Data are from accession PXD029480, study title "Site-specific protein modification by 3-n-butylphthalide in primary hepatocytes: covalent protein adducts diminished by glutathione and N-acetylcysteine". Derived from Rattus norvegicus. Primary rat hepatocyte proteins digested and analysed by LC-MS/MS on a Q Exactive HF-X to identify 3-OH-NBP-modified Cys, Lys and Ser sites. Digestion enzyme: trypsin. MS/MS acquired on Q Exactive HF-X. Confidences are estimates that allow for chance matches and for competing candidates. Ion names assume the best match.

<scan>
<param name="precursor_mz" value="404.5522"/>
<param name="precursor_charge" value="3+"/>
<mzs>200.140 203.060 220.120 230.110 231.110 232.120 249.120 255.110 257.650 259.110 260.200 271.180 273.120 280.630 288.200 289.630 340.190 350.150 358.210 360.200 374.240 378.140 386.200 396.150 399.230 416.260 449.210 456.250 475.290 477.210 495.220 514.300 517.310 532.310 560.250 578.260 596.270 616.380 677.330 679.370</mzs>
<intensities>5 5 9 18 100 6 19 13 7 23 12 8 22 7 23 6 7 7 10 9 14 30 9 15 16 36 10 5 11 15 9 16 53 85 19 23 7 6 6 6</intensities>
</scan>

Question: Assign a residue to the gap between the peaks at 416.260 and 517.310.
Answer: The gap equals 101.050 and corresponds to threonine (T), which has a residue mass of 101.048.

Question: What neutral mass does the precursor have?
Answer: (m/z − 1.00728) × 3 = 1210.635 Da.

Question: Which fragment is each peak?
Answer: y2-NH3 at 271.180, y2 at 288.200, b5-H2O++ at 289.630, b3-H2O at 378.140, b3 at 396.150, y3-NH3 at 399.230, y3 at 416.260, b4-H2O at 477.210, b4 at 495.220, y4 at 517.310, b5-H2O at 578.260, b5 at 596.270, y5 at 616.380, b6-H2O at 677.330

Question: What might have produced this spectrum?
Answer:
  EEHVTVTQLR (99%)

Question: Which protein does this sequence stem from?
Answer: Plectin (Plec, P30427), residues 1738 to 1747.

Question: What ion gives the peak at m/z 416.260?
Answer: The peak at m/z 416.260 is y3: the last 3 residues (QLR), charge 1+.